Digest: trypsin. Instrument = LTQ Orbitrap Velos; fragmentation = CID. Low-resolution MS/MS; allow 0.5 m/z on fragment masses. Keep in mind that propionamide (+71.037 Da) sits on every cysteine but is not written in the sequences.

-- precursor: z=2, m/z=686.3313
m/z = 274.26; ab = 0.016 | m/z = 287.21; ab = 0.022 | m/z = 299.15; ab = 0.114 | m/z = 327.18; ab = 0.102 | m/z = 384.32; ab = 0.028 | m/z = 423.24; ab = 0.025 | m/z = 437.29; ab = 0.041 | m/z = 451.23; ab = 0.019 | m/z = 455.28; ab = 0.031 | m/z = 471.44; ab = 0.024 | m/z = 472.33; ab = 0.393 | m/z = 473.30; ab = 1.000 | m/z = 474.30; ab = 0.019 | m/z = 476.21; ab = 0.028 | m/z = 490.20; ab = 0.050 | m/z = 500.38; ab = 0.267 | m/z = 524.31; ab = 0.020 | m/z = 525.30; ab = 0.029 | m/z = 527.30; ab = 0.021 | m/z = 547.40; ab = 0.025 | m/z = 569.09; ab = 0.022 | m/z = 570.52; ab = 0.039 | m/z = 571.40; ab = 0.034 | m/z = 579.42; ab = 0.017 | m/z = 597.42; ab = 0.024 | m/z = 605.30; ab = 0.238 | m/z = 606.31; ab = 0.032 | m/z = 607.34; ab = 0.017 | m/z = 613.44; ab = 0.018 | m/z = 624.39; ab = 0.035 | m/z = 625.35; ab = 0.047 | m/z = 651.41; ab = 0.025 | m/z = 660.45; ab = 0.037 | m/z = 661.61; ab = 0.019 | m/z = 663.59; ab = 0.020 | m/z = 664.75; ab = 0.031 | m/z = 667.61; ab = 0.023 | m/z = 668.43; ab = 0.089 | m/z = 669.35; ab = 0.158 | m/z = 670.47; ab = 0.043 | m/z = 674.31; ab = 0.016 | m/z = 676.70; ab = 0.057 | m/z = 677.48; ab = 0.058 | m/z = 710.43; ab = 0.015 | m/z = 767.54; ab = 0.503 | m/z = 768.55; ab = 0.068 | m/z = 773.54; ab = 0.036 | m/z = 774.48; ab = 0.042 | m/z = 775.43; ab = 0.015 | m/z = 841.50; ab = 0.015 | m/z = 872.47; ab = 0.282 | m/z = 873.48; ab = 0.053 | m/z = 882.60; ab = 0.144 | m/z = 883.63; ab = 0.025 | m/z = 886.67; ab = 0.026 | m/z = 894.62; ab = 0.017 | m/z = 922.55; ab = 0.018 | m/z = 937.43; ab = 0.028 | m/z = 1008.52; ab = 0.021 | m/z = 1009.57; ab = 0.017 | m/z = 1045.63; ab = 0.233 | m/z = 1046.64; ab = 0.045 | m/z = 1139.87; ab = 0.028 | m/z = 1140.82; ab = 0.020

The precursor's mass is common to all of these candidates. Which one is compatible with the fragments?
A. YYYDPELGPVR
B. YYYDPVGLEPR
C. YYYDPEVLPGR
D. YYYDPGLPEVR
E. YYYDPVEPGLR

(D)
In terms of matched b and y ions, the counts are 9 for A, 9 for B, 9 for C, 12 for D and 9 for E.

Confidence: 0.99
Ion assignments: 274.26 y2, 299.15 a2, 327.18 b2, 384.32 y7^2, 472.33 b3-H2O, 490.20 b3, 500.38 y4, 605.30 b4, 606.31 b4+i, 677.48 parent-H2O^2, 767.54 y7, 768.55 y7+i, 872.47 b7, 873.48 b7+i, 882.60 y8, 883.63 y8+i, 1045.63 y9, 1046.64 y9+i